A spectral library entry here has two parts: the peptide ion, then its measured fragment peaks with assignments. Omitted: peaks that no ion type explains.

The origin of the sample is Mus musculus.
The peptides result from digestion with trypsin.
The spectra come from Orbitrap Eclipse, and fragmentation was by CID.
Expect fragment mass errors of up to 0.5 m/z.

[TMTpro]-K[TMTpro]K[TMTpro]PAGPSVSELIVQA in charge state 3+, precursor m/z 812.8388
{317.20, 207} [y3], {585.40, 442} [b2++], {669.85, 5712} [b11+++ or b4++], {698.14, 310} [b5++], {707.51, 9999} [b12+++], {740.52, 9311} [b13+++], {746.21, 865} [b6++], {783.24, 8183} [b14+++]
{947.63, 882} [b10++], {1004.22, 1849} [b11++], {1060.78, 4724} [b12++], {1110.23, 5048} [b13++], {1141.69, 705} [a2]
P(correct): 0.99